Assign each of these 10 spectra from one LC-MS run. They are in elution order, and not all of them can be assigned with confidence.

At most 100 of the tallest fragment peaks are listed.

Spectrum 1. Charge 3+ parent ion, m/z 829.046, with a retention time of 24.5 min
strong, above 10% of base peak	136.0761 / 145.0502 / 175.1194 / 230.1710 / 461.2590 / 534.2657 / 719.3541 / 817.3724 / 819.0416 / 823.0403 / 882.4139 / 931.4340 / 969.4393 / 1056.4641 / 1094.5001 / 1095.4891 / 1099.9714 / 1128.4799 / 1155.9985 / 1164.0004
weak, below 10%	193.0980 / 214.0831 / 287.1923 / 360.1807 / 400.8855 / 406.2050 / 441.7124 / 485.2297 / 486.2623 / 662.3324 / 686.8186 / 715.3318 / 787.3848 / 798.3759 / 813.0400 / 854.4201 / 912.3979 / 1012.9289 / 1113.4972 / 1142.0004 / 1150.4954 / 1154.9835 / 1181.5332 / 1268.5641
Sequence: [TMT6plex]-GSSSGGGYSSGSSSYGSGGRQSGSR (0.90)
Peak labels: y1 at 175.12; y4 at 406.21; y5 at 534.27; y14(2+) at 686.82; y15(2+) at 715.33; y19(2+) at 912.40; y22(2+) at 1012.93; y24(2+) at 1099.97; b1 at 287.19; b3 at 461.26; b6 at 662.33; b7 at 719.35; b8 at 882.41; b9 at 969.44; b10 at 1056.46; b11 at 1113.50; b24(2+) at 1156.00; y8-NH3 at 787.38; y10-NH3 at 931.43; y11-NH3 at 1094.50; y12-NH3 at 1181.53; y13-NH3 at 1268.56; b11-H2O at 1095.49; a8 at 854.42; parent-H2O(3+) at 823.04; Imm-Y at 136.08; intact tag at 230.17

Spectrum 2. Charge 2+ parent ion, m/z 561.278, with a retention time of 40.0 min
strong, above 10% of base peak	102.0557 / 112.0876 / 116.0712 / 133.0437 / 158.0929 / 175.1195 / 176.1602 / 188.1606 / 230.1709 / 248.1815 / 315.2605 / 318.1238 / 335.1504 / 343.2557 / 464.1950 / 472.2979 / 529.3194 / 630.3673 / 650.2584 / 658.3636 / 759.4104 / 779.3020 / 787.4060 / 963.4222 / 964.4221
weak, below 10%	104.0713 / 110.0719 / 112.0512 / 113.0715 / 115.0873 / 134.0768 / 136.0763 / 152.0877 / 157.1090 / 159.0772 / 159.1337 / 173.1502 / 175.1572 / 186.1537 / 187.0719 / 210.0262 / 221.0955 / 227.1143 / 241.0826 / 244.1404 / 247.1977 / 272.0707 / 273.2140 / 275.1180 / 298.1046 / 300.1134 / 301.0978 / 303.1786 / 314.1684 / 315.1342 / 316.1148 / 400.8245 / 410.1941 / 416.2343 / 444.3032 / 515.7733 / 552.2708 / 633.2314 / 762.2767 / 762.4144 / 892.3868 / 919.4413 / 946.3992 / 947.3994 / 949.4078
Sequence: [TMT6plex]-LEDEAC[Carbamidomethyl]R (0.55) or [TMT6plex]-LEDAEC[Carbamidomethyl]R (0.15)
Two adjacent residues could be the other way round.
Peak labels under the best match: y1 at 175.12; y2 at 335.15; y5 at 650.26; y6 at 779.30; b1 at 343.26; b2 at 472.30; b5 at 787.41; y1-H2O at 157.11; y1-NH3 at 158.09; y2-NH3 at 318.12; y5-NH3 at 633.23; y6-NH3 at 762.28; a1 at 315.26; a2 at 444.30; a5 at 759.41; parent-H2O(2+) at 552.27; internal-DEA-H2O at 298.10; internal-DEA at 316.11; Imm-E at 102.06; Imm-R-NH3 at 112.09; Imm-C(cam) at 133.04; intact tag at 230.17

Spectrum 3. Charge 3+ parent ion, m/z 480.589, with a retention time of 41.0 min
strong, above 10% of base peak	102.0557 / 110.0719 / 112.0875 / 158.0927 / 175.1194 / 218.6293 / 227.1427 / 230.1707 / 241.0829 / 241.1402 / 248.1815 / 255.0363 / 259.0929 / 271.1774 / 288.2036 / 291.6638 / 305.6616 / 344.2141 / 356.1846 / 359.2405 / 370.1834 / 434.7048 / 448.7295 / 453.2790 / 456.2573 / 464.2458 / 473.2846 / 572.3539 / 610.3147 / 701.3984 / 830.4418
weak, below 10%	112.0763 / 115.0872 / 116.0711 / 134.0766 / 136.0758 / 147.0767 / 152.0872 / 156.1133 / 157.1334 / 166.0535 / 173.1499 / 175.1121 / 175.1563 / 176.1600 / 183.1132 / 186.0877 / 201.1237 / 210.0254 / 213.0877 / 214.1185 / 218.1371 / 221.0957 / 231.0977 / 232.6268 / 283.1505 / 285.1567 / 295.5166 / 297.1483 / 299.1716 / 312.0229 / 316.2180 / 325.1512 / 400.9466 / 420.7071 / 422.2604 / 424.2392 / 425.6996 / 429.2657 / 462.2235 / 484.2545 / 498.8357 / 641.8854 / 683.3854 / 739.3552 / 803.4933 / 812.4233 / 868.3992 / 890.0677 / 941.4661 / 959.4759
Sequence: [TMT6plex]-NHEEEVNALR (0.99)
Peak labels: y1 at 175.12; y2 at 288.20; y3 at 359.24; y4 at 473.28; y5 at 572.35; y6 at 701.40; y7 at 830.44; y8 at 959.48; b1 at 344.21; b2(2+) at 241.14; b3 at 610.31; b3(2+) at 305.66; b4 at 739.36; b4(2+) at 370.18; b5 at 868.40; b5(2+) at 434.70; y1-NH3 at 158.09; y2-NH3 at 271.18; y4-NH3 at 456.26; y6-H2O at 683.39; y7-H2O at 812.42; y8-H2O at 941.47; b2-NH3 at 464.25; b2-NH3(2+) at 232.63; b3-NH3(2+) at 297.15; b5-H2O(2+) at 425.70; a1 at 316.22; a2 at 453.28; internal-NA at 186.09; internal-VN at 214.12; internal-EE-CO at 231.10; internal-EE-H2O at 241.08; internal-EE at 259.09; internal-VNA at 285.16; internal-NAL at 299.17; Imm-E at 102.06; Imm-H at 110.07; Imm-R-NH3 at 112.09; intact tag at 230.17

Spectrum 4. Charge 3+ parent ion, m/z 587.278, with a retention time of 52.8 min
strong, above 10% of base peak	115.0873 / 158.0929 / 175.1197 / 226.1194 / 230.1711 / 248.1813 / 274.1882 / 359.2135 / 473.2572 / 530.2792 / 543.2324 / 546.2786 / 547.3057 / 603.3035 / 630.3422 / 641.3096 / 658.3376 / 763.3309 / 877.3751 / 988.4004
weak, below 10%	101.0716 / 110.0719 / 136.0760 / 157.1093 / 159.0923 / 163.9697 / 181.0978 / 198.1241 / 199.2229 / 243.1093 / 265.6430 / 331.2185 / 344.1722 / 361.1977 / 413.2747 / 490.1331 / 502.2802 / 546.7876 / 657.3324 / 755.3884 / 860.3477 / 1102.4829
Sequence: [TMT6plex]-ENGQPQNC[Carbamidomethyl]GGQWR (0.99)
Peak labels: y1 at 175.12; y2 at 361.20; y4 at 546.28; y5 at 603.30; y6 at 763.33; y7 at 877.38; y9 at 1102.48; b1 at 359.21; b2 at 473.26; b3 at 530.28; b4 at 658.34; b5 at 755.39; y1-H2O at 157.11; y1-NH3 at 158.09; y2-NH3 at 344.17; y7-NH3 at 860.35; y8-NH3 at 988.40; y9-NH3(2+) at 543.23; b4-NH3 at 641.31; a1 at 331.22; a3 at 502.28; a4 at 630.34; internal-QP-CO at 198.12; internal-QP at 226.12; internal-QN at 243.11; Imm-Q at 101.07; Imm-W at 159.09; intact tag at 230.17

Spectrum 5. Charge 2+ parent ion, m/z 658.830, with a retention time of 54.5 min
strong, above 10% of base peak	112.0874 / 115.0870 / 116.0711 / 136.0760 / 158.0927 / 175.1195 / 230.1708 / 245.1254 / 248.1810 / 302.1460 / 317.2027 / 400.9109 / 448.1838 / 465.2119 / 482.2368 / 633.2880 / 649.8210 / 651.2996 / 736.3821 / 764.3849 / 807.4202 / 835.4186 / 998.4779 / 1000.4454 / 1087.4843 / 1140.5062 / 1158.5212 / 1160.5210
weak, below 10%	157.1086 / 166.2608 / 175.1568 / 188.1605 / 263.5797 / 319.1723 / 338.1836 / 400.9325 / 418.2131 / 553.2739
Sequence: [TMT6plex]-SC[Carbamidomethyl]SSLAYGSR (0.99)
Peak labels: y1 at 175.12; y3 at 319.17; y4 at 482.24; y5 at 553.27; y9 at 1000.45; b1 at 317.20; b4 at 651.30; b5 at 764.38; b6 at 835.42; b7 at 998.48; y1-H2O at 157.11; y1-NH3 at 158.09; y2-NH3 at 245.13; y3-NH3 at 302.15; y4-NH3 at 465.21; b4-H2O at 633.29; a5 at 736.38; a6 at 807.42; parent-H2O(2+) at 649.82; internal-C[Carbamidomethyl]SSL at 448.18; Imm-R-NH3 at 112.09; Imm-Y at 136.08; intact tag at 230.17

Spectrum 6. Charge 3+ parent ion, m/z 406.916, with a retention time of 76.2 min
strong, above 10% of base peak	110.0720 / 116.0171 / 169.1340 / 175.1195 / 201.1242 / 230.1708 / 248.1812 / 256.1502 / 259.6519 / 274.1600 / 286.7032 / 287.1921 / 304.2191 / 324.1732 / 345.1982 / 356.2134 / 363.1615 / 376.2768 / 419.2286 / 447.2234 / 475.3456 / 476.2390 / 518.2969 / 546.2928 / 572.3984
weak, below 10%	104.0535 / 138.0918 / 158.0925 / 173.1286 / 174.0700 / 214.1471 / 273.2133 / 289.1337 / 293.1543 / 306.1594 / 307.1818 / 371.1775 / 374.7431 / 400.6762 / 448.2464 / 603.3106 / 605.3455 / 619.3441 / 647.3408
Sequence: [TMT6plex]-GC[Carbamidomethyl]VTPVK[TMT6plex] (0.99)
Peak labels: y1 at 376.28; y2 at 475.35; y3 at 572.40; y3(2+) at 286.70; b1 at 287.19; b2 at 447.22; b3 at 546.29; b4 at 647.34; a2 at 419.23; a3 at 518.30; a4 at 619.34; internal-VT-CO at 173.13; internal-VT at 201.12; intact tag at 230.17

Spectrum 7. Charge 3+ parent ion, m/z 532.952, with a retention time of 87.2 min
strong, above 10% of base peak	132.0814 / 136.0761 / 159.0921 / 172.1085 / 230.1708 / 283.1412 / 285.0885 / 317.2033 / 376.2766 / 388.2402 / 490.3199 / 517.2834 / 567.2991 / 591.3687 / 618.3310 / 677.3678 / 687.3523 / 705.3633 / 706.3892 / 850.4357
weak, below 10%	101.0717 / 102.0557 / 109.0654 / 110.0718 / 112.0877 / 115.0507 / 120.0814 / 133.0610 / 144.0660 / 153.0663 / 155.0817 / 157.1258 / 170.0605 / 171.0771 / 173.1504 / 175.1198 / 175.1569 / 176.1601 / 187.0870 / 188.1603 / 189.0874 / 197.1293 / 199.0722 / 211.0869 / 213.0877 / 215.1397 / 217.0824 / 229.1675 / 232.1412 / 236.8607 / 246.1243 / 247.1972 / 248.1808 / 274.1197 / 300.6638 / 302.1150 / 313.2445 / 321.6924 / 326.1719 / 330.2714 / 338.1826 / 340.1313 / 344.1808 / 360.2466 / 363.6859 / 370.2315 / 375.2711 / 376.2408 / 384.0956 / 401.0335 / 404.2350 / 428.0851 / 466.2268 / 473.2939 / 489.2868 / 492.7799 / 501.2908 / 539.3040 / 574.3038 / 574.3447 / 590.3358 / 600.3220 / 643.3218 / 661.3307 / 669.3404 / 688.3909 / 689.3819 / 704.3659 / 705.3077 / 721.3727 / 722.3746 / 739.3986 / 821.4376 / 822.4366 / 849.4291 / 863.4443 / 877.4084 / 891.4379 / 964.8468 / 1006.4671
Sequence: [TMT6plex]-SAETSWDTNK[TMT6plex] (0.99)
Peak labels: y1 at 376.28; y2 at 490.32; y3 at 591.37; y4 at 706.39; b1 at 317.20; b2 at 388.24; b3 at 517.28; b4 at 618.33; b5 at 705.36; b6 at 891.44; b7 at 1006.47; y2-NH3 at 473.29; y3-NH3 at 574.34; y4-H2O at 688.39; b2-H2O at 370.23; b4-H2O at 600.32; b5-H2O at 687.35; a2 at 360.25; a3 at 489.29; a4 at 590.34; a5 at 677.37; a6 at 863.44; internal-TS-H2O at 171.08; internal-TS at 189.09; internal-DT-H2O at 199.07; internal-DT at 217.08; internal-SW-CO at 246.12; internal-SW at 274.12; internal-WD at 302.12; Imm-E at 102.06; Imm-W at 159.09; intact tag at 230.17

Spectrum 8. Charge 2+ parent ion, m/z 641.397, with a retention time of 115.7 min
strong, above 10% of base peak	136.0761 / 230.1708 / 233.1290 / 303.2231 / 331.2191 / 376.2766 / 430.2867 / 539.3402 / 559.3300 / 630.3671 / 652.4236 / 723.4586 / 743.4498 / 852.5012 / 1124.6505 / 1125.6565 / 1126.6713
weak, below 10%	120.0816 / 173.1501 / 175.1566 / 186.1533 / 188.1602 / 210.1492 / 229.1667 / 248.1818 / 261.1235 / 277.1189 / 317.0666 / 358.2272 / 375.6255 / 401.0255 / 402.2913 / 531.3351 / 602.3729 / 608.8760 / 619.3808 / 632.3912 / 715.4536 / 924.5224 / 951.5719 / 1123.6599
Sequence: [TMT6plex]-TVEALYK[TMT6plex] (0.99)
Peak labels: y1 at 376.28; y2 at 539.34; y3 at 652.42; y4 at 723.46; y5 at 852.50; y6 at 951.57; b1 at 331.22; b2 at 430.29; b3 at 559.33; b4 at 630.37; b5 at 743.45; a1 at 303.22; a2 at 402.29; a3 at 531.34; a4 at 602.37; a5 at 715.45; parent-H2O(2+) at 632.39; Imm-Y at 136.08; intact tag at 230.17

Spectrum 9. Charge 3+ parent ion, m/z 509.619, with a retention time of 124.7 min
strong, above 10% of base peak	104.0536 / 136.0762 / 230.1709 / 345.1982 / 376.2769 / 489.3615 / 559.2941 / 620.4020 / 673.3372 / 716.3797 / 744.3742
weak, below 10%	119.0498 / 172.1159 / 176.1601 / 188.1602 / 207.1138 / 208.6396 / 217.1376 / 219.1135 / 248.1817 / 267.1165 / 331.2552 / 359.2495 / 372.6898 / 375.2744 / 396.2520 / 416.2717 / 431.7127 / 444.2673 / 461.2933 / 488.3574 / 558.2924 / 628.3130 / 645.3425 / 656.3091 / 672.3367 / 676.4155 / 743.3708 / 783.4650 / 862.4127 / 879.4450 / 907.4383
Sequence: [TMT6plex]-DVDNAYMIK[TMT6plex] (0.99)
Peak labels: y1 at 376.28; y2 at 489.36; y3 at 620.40; y4 at 783.47; b1 at 345.20; b2 at 444.27; b3 at 559.29; b4 at 673.34; b5 at 744.37; b6 at 907.44; y1-NH3 at 359.25; b4-NH3 at 656.31; a2 at 416.27; a4 at 645.34; a5 at 716.38; a6 at 879.45; Imm-M at 104.05; Imm-Y at 136.08; intact tag at 230.17

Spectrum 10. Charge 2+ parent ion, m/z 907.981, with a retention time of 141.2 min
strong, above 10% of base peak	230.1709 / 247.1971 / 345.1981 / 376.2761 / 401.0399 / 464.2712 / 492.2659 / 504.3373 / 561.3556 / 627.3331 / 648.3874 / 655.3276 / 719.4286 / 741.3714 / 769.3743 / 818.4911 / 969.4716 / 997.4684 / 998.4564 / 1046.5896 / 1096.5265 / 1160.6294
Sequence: [TMT6plex]-DFYNPMVASGQK[TMT6plex] (0.99)
Peak labels: y1 at 376.28; y2 at 504.34; y3 at 561.36; y4 at 648.39; y5 at 719.43; y6 at 818.49; y8 at 1046.59; y9 at 1160.63; b1 at 345.20; b2 at 492.27; b3 at 655.33; b4 at 769.37; b6 at 997.47; b7 at 1096.53; a2 at 464.27; a3 at 627.33; a6 at 969.47; intact tag at 230.17

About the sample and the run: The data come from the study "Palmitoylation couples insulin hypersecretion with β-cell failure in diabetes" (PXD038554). Sample: Mus musculus. Digest: trypsin. The data come from Q Exactive HF.